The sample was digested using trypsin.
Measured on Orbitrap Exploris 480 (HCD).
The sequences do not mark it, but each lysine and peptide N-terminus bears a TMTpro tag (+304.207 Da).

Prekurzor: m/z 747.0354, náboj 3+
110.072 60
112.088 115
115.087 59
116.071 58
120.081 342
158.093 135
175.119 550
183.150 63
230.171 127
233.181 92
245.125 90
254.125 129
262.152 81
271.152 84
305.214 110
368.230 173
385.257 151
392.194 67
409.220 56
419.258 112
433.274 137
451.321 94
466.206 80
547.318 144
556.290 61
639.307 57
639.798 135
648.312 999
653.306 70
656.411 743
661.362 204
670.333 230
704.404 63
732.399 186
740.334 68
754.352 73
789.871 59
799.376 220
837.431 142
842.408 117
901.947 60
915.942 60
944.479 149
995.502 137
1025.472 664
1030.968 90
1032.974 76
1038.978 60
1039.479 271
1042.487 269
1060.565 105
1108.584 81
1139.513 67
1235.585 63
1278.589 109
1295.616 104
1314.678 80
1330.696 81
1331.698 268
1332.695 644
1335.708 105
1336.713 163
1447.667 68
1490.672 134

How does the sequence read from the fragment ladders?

The precursor sits at m/z 747.0354 with charge 3+, so the neutral mass is 2238.084 Da.

y series from the C-terminal end, starting value H2O + H+ (19.018):
y1 175.119: +156.101 = R
y2 262.152: +87.033 = S
y3 409.220: +147.068 = F
y4 556.290: +147.070 = F
y5 670.333: +114.043 = N
y6 799.376: +129.043 = E
y8 1025.472: +226.096 = a gap that could be E + P
y10 1295.616: +270.144 = a gap that could be N + R
MH+ exceeds the last y ion by 943.48, corresponding to an open gap

b ions, from the N-terminus, starting at a proton (1.007):
b1 419.258: +418.251 = N with the terminal +304.21
b2 547.318: +128.060 = Q
b3 661.362: +114.044 = N
b4 732.399: +71.037 = A
b6 944.479: +212.080 = a gap that could be D + P

These singly charged ions give only part of the sequence: NQNA<212.080><270.144><226.096>ENFFSR.

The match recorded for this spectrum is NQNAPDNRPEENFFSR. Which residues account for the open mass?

212.080 Da is PD, whose residues add up to 212.080.
270.144 Da is NR, whose residues add up to 270.144.
226.096 Da is PE, whose residues add up to 226.095.
The peptide's calculated mass is 2238.074 Da.

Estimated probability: 99%
Labelled peaks: y1 +R at 175.12, y2 +S at 262.15, y3 +F at 409.22, y4 +F at 556.29, y5 +N at 670.33, y6 +E at 799.38, y8 +PE at 1025.47, y10 +NR at 1295.62, y10^2 at 648.31, y12^2 +PD at 754.35, y13^2 +A at 789.87, b1 +N at 419.26, b2 +Q at 547.32, b3 +N at 661.36, b4 +A at 732.40, b6 +PD at 944.48, b12^2 at 842.41, b13^2 +F at 915.94, y1-NH3 at 158.09, y2-NH3 at 245.13, y3-NH3 at 392.19, y5-NH3 at 653.31, y10-NH3 at 1278.59, y10-H2O^2 at 639.31, y10-NH3^2 at 639.80, y12-NH3 at 1490.67, a4 at 704.40, NR internal at 271.15, immonium R-NH3 at 112.09, immonium F at 120.08, tag ion at 305.21